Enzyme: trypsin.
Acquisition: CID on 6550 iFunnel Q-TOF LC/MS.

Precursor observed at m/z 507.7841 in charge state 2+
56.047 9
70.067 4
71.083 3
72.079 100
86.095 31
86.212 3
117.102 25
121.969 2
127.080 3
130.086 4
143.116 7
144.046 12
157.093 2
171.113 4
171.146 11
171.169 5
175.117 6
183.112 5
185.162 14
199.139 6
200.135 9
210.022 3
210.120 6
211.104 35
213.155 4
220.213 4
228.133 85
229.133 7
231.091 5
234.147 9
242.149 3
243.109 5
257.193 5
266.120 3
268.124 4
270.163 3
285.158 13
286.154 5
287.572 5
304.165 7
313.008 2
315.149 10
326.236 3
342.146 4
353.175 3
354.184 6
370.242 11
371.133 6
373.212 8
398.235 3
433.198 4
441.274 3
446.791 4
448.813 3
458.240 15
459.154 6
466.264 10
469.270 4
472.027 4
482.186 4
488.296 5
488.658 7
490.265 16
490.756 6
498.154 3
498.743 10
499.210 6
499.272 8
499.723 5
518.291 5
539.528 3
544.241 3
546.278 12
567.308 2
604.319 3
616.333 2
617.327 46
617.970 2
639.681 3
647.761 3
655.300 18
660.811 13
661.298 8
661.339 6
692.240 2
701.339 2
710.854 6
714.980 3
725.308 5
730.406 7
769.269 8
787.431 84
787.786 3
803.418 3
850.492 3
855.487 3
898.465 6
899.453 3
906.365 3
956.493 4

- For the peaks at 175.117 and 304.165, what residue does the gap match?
  The spacing comes out at 129.048. That corresponds to glutamate (E), residue mass 129.043.

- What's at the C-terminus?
  Residue: arginine (R).

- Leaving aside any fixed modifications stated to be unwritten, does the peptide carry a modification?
  Modifications to report: none.

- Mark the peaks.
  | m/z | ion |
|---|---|
| 72.079 | immonium V |
| 228.133 | b2+ |
| 787.431 | y7+ |
| 617.327 | y5+ |
| 211.104 | b2-NH3+ |
| 86.095 | immonium L/I |
| 458.240 | y8++ |
| 285.158 | b3+ |
| 546.278 | y4+ |
| 370.242 | a4+ |
| 200.135 | a2+ |
| 499.272 | prec-NH3++ |
| 143.116 | internal GI-CO |
| 304.165 | y2+ |
| 730.406 | y6+ |
| 210.120 | b2-H2O+ |
| 175.117 | y1+ |
| 898.465 | y8-NH3+ |
| 286.154 | y2-H2O+ |
| 433.198 | y3+ |
| 268.124 | b3-NH3+ |
| 469.270 | b5+ |
| 171.113 | internal GI |
| 242.149 | internal GIA |
| 398.235 | b4+ |

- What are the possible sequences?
  1) VQGIALEER [99%]

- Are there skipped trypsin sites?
  No, none.

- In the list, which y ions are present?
  y1, y2, y3, y4, y5, y6, y7 and y8.